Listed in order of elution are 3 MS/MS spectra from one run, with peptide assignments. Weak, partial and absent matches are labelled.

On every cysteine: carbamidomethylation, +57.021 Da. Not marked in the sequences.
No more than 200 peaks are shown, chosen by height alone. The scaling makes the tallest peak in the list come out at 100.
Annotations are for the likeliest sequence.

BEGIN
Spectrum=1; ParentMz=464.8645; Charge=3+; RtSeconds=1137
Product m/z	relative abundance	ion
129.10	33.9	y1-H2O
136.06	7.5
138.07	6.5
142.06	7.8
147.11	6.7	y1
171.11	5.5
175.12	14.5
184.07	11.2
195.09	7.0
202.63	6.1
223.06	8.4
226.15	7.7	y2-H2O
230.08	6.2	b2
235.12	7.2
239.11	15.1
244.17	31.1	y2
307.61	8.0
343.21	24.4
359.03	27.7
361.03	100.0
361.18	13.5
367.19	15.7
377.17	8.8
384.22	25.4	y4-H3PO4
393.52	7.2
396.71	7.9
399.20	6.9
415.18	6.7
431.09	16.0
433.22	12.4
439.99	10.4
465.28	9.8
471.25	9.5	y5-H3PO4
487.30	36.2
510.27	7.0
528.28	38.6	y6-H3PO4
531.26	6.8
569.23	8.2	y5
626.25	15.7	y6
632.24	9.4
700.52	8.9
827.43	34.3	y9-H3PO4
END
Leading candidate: NDTHPTTGSAS(ph)PK
Confidence: very likely, 90%
Could also be: NDTHPTTGS(ph)ASPK (long shot, 5%)
Same sequence; the site is what is uncertain.
Modified residues: phosphorylation on S11
Monoisotopic mass: 1391.5718 Da
Protein's organism: Homo sapiens
Residues the ladder does not order: N1-D2, T3-T7, S9-S11

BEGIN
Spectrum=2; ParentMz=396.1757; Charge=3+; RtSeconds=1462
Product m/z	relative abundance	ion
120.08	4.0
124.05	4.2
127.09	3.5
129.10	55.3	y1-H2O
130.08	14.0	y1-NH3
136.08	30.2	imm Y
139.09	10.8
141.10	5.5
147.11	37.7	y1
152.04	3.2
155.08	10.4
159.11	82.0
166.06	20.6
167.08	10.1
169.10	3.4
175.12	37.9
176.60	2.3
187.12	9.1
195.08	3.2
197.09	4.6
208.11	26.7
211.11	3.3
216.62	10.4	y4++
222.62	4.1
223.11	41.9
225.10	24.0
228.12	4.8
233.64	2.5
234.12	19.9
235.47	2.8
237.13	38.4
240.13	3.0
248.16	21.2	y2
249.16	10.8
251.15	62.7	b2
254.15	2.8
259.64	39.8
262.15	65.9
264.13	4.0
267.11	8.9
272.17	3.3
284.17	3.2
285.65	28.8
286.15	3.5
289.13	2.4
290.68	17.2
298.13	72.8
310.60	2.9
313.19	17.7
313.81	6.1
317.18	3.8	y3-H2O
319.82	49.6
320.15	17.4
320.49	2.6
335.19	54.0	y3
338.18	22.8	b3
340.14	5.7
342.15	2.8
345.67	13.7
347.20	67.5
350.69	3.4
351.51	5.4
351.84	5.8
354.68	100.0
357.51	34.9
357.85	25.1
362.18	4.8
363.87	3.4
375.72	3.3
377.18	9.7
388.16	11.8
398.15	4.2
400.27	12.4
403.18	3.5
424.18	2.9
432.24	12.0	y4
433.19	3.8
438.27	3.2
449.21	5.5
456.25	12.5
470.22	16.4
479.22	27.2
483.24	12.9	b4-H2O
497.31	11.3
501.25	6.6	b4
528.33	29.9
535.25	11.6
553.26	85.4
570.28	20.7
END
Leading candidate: LHSYSS(ph)PSTK
Confidence: toss-up, 50%
Could also be: LHSYS(ph)SPSTK (toss-up, 45%)
Same sequence; the site is what is uncertain.
Protein's organism: Homo sapiens

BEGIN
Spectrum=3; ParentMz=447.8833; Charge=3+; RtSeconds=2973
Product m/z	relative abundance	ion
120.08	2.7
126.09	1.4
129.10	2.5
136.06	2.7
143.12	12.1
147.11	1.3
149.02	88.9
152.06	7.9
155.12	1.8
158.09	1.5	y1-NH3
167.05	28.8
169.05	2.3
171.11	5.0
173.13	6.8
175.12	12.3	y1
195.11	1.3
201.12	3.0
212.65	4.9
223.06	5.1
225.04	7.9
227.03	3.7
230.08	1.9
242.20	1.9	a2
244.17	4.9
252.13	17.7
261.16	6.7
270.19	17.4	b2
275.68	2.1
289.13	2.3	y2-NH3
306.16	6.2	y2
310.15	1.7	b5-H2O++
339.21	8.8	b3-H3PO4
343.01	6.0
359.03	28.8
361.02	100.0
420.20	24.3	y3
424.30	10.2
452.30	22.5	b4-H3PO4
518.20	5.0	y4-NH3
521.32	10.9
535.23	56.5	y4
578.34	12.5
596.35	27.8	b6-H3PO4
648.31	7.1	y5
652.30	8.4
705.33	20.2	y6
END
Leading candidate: RIS(ph)LSGLDNMR
Confidence: very likely, 95%
Modified residues: phosphorylation on S3
Monoisotopic mass: 1340.6272 Da
Protein's organism: Homo sapiens
Residues the ladder does not order: R1-I2, S3-S5

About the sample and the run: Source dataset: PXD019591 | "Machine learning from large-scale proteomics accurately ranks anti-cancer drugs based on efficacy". The sample is from Homo sapiens. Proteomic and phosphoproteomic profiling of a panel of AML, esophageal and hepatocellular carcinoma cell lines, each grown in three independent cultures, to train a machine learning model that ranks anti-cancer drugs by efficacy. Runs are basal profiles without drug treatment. The proteins underwent trypsin digestion. Acquisition instrument: Q Exactive Plus.